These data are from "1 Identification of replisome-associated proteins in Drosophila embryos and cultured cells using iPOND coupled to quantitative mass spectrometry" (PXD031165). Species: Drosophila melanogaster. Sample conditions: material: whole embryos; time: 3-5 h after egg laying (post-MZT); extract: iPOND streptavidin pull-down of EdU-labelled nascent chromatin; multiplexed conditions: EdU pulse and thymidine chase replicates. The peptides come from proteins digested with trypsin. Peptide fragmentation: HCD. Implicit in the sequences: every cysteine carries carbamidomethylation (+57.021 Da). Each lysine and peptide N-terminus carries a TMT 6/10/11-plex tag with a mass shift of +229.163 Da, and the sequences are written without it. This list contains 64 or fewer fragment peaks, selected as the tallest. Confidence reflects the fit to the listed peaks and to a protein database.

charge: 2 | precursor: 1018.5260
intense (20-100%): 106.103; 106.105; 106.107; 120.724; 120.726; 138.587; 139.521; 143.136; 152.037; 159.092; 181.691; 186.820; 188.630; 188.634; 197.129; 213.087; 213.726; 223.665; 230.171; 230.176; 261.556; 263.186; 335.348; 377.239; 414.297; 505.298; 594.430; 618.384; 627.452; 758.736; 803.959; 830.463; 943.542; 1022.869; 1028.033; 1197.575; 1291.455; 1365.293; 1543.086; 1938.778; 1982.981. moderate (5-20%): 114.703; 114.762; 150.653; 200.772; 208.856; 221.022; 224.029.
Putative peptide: FQLPDLQLQNQWNY
Confidence: weak
Neutral mass: 2035.037 Da
Fragment assignments:
159.092 imm. W
230.171 tag ion
377.239 b1+
505.298 b2+
618.384 b3+
830.463 b5+
943.542 b6+